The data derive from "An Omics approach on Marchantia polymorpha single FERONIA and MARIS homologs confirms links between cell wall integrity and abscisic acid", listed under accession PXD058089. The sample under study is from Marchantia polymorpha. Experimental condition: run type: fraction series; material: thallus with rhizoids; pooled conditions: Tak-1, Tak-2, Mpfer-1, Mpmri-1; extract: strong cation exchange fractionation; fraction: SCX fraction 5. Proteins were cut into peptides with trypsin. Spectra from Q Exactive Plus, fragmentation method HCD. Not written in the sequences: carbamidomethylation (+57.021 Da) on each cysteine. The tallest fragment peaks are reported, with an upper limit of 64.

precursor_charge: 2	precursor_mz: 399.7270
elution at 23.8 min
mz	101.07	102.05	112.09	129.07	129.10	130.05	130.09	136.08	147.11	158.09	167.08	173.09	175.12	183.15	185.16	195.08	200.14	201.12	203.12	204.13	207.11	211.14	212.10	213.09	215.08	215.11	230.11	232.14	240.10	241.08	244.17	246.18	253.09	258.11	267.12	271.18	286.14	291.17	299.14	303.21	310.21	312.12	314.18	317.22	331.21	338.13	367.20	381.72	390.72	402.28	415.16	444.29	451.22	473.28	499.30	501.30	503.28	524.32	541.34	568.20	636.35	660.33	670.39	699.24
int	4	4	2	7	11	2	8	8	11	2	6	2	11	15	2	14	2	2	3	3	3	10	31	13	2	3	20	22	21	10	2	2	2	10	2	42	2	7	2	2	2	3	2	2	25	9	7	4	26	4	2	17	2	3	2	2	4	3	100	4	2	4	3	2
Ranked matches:
- QEPLVGR | very high, 99%
Molecular formula: C34H59N11O11; Theoretical neutral mass: 797.4396 Da; Backbone bonds with an ion: 6 of 6; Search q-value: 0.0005; Source protein: Phospholipase A1 (AXG93_223s1230, A0A176W5H7); Measured neutral mass: 797.439 Da
Fragment matches:
175.12: y1+
232.14: y2+
331.21: y3+
444.29: y4+
541.34: y5+
271.18: y5++
670.39: y6+
258.11: b2+
158.09: y1-NH3+
215.11: y2-NH3+
314.18: y3-NH3+
524.32: y5-NH3+
240.10: b2-H2O+
241.08: b2-NH3+
338.13: b3-NH3+
451.22: b4-NH3+
101.07: a1+
230.11: a2+
390.72: precursor-H2O++
183.15: int(PL-CO)
211.14: int(PL)
310.21: int(PLV)
102.05: imm E
112.09: imm R-NH3